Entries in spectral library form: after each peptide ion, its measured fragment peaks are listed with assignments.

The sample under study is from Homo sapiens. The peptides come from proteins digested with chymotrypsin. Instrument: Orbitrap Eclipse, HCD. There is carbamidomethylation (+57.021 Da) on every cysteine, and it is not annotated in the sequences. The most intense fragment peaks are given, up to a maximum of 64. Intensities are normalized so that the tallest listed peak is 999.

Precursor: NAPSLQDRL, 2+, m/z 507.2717
120.0805;579, 129.1018;520, 133.0427;168, 133.0857;259, 136.0753;757, 141.0657;83,
157.1334;223, 158.0921;358 a2, 159.0758;84, 162.0214;76, 165.0543;737, 166.0861;107,
173.0919;117, 179.0484;233, 181.5626;131, 182.0808;999, 185.0919;77, 185.1278;135,
186.0872;103 b2, 199.1076;174, 200.1386;154, 201.0867;136, 201.1233;82, 227.1026;303,
247.1076;264, 263.1425;178, 270.1930;78 y2-H2O, 276.1349;97, 285.1335;80, 288.2038;76 y2,
292.1348;81, 293.1129;367, 311.6688;104, 314.1346;121, 414.7334;350 y7++, 456.2454;88,
465.1758;89, 500.2718;139, 505.2667;122, 514.2723;448, 531.2839;117 y4, 547.8126;74,
548.3121;85, 556.8162;593, 570.8140;269, 592.3392;137, 629.3901;98, 640.3821;79,
644.3702;170 y5, 648.8918;192, 651.3888;110, 657.3856;279, 693.4050;222, 694.4278;172,
721.4003;223, 722.4280;310, 728.4174;79, 731.4062;336 y6, 784.3467;82, 801.4380;121,
828.4585;608 y7, 841.5001;78, 883.4762;148, 914.5165;101
Posterior probability: 99%

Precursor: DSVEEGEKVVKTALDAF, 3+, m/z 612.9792
120.0806;811 immonium F, 129.1021;176, 130.0497;87, 143.1181;51, 157.1335;69, 159.0770;62 int. EG-CO,
159.1134;78 int. SV-CO, 166.0863;999 y1, 171.1130;62, 173.0919;102 int. TA, 175.0714;364 a2, 181.5583;77,
187.0711;114 int. EG, 187.1085;53 int. SV, 201.1241;110 int. VE-CO, 203.0664;245 b2, 229.1187;197 int. VE, 237.1239;176 y2,
242.1505;135, 256.1300;125, 284.1251;365 b3-H2O, 300.1565;63 int. ALD, 302.1356;83 b3, 358.1628;73 int. VEE,
372.1901;60, 401.2117;52, 414.2750;55 int. KTAL, 431.1811;90 b4, 472.2318;56, 529.3010;83,
585.8265;51, 595.3243;56, 600.3404;110, 628.3713;63, 642.3500;84, 650.3505;100,
672.3292;84, 677.8536;55 b13-H2O++, 685.8724;59, 699.4078;71, 699.8849;80, 735.3915;52,
753.3824;60, 759.4012;108 y14-H2O++, 765.4196;92 y7, 768.4099;143 y14++, 771.3970;136, 800.9146;124 b15++,
808.9389;59 y15-H2O++, 817.9445;188 y15++, 864.4846;72 y8, 870.4618;70, 926.5723;100, 955.4467;58 b9-H2O,
963.5559;51 y9, 965.4897;57, 973.4576;147 b9, 1041.6039;70, 1055.6055;65, 1072.5308;180 b10,
1112.6382;123, 1170.6476;78, 1241.6832;73, 1370.7328;68
Posterior probability: 99%

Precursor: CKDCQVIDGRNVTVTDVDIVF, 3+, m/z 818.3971
120.0804;268 immonium F, 129.1018;223, 136.0755;118, 166.0852;134 y1, 171.0760;82, 181.5610;396,
182.0805;121, 187.1079;100, 196.0719;84, 201.1233;112, 214.0829;102, 226.1194;95,
227.1027;145, 228.1351;83, 240.0975;103, 242.1491;96, 243.1335;113, 244.0918;99,
245.1865;133, 254.1487;92, 257.1236;180, 265.1541;151 y2, 285.1189;206, 303.1273;81,
328.1514;86, 371.1380;125, 428.1606;445, 445.1881;199, 497.1847;279, 530.3185;81,
588.1924;109, 677.3790;117, 765.3510;151 b13-NH3++, 773.8576;130 b13++, 791.3188;131 b6, 814.3838;84 b14-H2O++,
823.3923;263 b14++, 873.9187;93 b15++, 904.4111;100 b7, 909.4813;82, 931.4355;268 b16++, 1019.4218;107 b8,
1026.0261;130, 1029.4889;138 b18-H2O++, 1029.9602;93 b18-NH3++, 1038.4810;999 b18++, 1057.5311;138, 1095.5110;214,
1107.4531;152, 1112.6090;133, 1115.5529;108, 1172.5576;198, 1175.6425;98, 1224.6935;94,
1225.6868;121, 1263.5038;114, 1274.6897;173, 1275.6818;230, 1285.6211;102, 1286.6455;90,
1387.7594;133, 1388.7634;165, 1519.8165;133, 1590.8262;128
Posterior probability: 99%

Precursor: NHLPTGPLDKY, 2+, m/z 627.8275
129.1021;83, 136.0753;17 immonium Y, 138.0659;35, 156.0765;68, 166.0605;17, 181.5692;29,
187.1442;28, 199.1074;14, 200.1406;11, 209.1396;50, 220.1073;12, 224.1139;14 a2,
226.0818;16, 226.1185;28, 227.1026;18, 235.0822;86 b2-NH3, 237.1342;67, 244.1293;29,
251.1511;16, 252.1089;201 b2, 257.1390;40, 280.1275;12, 285.1343;140, 297.1554;55,
303.1449;999, 310.1764;19 y2, 313.1298;16, 314.1344;16, 325.1497;16, 330.1559;15,
342.1560;29, 347.1836;23 b3-H2O, 348.1661;25 b3-NH3, 365.1930;120 b3, 383.1939;16, 395.2395;11,
402.2133;66, 416.2046;17, 417.1889;51, 423.2344;21, 434.2145;825, 444.1994;16,
445.1880;24, 462.2092;904, 464.1990;18, 480.2197;170, 571.7346;12, 581.2865;119,
609.2794;61, 610.2722;85, 611.2655;31, 620.3145;19 b6, 635.3380;16 y5, 692.3596;33 y6,
694.3738;12, 709.3840;23, 771.4283;13, 793.4062;16 y7, 830.4512;12 b8, 872.4526;17 y8-H2O,
890.4573;153 y8, 945.4715;11 b9, 1003.5401;53 y9, 1040.5856;12
Posterior probability: 99%